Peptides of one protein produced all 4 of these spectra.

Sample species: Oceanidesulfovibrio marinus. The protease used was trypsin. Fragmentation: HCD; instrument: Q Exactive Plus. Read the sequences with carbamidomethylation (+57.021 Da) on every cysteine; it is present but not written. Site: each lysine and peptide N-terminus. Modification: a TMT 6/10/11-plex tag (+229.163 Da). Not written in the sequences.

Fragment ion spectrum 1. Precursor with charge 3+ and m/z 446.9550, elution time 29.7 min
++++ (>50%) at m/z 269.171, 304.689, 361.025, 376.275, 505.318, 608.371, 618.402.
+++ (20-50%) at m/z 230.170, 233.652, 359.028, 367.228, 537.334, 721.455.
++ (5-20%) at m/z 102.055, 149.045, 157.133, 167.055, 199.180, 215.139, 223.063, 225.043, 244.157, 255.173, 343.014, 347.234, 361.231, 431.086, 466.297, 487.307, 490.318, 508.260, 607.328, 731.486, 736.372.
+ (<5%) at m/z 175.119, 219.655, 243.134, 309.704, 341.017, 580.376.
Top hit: HVAALLEK 99%
Explained peaks: 376.275: y1, 505.318: y2, 618.402: y3, 309.704: y3++, 731.486: y4, 367.228: b1, 466.297: b2, 233.652: b2++, 537.334: b3, 269.171: b3++, 608.371: b4, 304.689: b4++, 721.455: b5, 361.231: b5++, 487.307: y2-H2O, 244.157: y2-H2O++, 580.376: a4, 215.139: int. LE-CO, 243.134: int. LE, 102.055: E immonium, 230.170: whole tag

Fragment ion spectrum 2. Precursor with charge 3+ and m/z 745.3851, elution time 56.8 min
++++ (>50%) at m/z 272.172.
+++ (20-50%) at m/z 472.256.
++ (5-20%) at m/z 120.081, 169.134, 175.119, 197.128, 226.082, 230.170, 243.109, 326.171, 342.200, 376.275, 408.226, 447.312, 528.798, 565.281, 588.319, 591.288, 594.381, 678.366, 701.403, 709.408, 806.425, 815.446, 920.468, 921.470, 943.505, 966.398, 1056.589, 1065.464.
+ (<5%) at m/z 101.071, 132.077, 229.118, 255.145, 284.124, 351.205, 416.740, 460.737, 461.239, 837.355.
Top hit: EQTLNQLLVEMDGFDPR 99%
Explained peaks: 175.119: y1, 272.172: y2, 591.288: y5, 837.355: y7, 966.398: y8, 1065.464: y9, 588.319: b3, 701.403: b4, 815.446: b5, 943.505: b6, 1056.589: b7, 255.145: y2-NH3, 229.118: int. VE, 243.109: int. NQ, 342.200: int. LVE, 101.071: Q immonium, 120.081: F immonium, 230.170: whole tag

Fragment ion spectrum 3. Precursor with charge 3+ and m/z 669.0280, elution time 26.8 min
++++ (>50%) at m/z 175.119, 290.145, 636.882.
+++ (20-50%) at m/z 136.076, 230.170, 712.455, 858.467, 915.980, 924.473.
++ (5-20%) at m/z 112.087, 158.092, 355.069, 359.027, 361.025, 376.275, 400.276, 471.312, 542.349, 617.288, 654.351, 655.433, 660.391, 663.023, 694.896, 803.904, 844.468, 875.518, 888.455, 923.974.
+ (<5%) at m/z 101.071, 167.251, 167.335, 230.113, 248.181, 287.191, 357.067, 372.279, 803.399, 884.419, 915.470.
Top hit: GLAALGYTQQRPTEDR 99%
Explained peaks: 175.119: y1, 290.145: y2, 617.288: y5, 803.399: y14++, 287.191: b1, 400.276: b2, 471.312: b3, 542.349: b4, 655.433: b5, 712.455: b6, 875.518: b7, 694.896: b11++, 858.467: b14++, 915.980: b15++, 158.092: y1-NH3, 884.419: y7-NH3, 372.279: a2, 663.023: p-H2O+++, 230.113: int. TQ, 101.071: Q immonium, 112.087: R-NH3 immonium, 136.076: Y immonium, 230.170: whole tag, 803.904: y14++ isotope

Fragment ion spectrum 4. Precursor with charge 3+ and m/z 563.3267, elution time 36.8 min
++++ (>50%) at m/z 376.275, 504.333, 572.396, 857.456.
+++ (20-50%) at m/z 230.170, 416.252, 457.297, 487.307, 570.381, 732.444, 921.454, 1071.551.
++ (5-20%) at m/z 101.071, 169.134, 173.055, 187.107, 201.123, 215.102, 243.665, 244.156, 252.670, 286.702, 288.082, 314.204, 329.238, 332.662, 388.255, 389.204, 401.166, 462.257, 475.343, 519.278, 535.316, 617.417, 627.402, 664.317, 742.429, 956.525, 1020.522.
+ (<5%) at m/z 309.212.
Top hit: VQLGDDVDLQK 99%
Explained peaks: 376.275: y1, 504.333: y2, 252.670: y2++, 617.417: y3, 309.212: y3++, 732.444: y4, 329.238: b1, 457.297: b2, 570.381: b3, 627.402: b4, 742.429: b5, 857.456: b6, 956.525: b7, 1071.551: b8, 487.307: y2-NH3, 244.156: y2-NH3++, 173.055: int. GD, 187.107: int. DV-CO, 215.102: int. DV, 288.082: int. GDD, 401.166: int. LGDD, 101.071: Q immonium, 230.170: whole tag

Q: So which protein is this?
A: ATP-dependent zinc metalloprotease FtsH (ftsH, A0A6P1ZDY7).

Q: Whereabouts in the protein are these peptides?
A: EQTLNQLLVEMDGFDPR (295-311), VQLGDDVDLQK (361-371), GLAALGYTQQRPTEDR (463-478), HVAALLEK (580-587).

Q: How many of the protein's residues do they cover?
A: Coverage: 52 of 652 residues, 8%.